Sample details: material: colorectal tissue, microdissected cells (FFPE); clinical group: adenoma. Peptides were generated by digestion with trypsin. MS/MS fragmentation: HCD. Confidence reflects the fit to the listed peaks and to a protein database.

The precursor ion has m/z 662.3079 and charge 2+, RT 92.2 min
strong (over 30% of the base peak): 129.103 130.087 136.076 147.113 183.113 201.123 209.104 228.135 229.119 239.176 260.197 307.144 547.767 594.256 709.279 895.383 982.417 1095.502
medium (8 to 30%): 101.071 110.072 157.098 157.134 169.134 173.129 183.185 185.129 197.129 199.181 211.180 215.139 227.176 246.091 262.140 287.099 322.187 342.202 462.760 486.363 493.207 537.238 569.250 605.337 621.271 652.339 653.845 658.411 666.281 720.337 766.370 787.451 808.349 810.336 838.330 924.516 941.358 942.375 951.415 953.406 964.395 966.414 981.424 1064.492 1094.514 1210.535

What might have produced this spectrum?
LDLSSVDTGEC(+57.02)K
Estimated confidence: 0.99

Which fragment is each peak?
147.113 y1, 307.144 y2, 493.207 y4, 594.256 y5, 709.279 y6, 808.349 y7, 895.383 y8, 982.417 y9, 1095.502 y10, 1210.535 y11, 229.119 b2, 342.202 b3, 129.103 y1-H2O, 130.087 y1-NH3, 201.123 a2

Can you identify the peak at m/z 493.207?
You are looking at y4 at m/z 493.207, which corresponds to the last 4 residues (GECK), charge 1+.

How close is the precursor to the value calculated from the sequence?
Taking 662.3085 as the calculated m/z, the error equals -0.9 ppm.

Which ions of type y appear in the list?
y1, y2, y4, y5, y6, y7, y8, y9, y10 and y11.